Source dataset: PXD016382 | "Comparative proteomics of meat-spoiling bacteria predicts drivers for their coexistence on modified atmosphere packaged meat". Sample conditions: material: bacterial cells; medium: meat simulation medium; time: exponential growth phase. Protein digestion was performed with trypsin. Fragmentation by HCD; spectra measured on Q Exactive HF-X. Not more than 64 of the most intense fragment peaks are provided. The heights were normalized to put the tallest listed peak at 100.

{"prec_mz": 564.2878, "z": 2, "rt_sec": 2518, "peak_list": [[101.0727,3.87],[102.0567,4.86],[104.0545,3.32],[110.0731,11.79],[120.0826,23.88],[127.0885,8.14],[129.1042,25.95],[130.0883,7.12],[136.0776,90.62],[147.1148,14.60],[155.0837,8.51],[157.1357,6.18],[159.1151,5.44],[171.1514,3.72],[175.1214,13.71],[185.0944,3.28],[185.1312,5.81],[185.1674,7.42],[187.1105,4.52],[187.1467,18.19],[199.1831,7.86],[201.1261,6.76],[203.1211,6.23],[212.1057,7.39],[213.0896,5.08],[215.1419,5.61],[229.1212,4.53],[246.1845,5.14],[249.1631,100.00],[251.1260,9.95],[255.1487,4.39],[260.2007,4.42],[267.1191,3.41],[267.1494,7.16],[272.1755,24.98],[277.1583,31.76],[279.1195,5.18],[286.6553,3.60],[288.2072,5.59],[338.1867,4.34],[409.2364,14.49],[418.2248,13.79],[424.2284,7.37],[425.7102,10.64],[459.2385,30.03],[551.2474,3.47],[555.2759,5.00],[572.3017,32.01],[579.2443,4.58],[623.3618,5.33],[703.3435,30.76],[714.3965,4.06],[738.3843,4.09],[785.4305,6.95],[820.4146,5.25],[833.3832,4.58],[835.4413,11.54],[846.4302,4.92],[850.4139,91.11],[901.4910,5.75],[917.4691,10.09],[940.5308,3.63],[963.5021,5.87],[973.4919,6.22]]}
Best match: YIFMYHPR as its M+1 isotope
Conf.: high
Molecular formula: C55H75N13O11S | Monoisotopic mass: 1125.5430 Da | Cleavages seen: 7 of 7 | Measured neutral mass: 1126.561 Da (M+1 peak) | Order not shown by the fragments: none
Assigned peaks: 104.0545: immonium M; 110.0731: immonium H; 120.0826: immonium F; 136.0776: immonium Y; 175.1214: y1; 249.1631: a2; 251.1260: internal FM-28; 255.1487: y2-17; 272.1755: y2; 277.1583: b2; 279.1195: internal FM; 286.6553: y4^2; 409.2364: y3; 424.2284: b3; 425.7102: y6^2; 555.2759: parent-17^2; 572.3017: y4; 579.2443: internal FMYH; 703.3435: y5; 833.3832: y6-17; 850.4139: y6; 963.5021: y7
Probably co-isolated: GPGMAGYYALK [z=2] - 147.1148: y1; 155.0837: b2; 212.1057: b3; 260.2007: y2; 714.3965: y6; 785.4305: y7; 973.4919: y9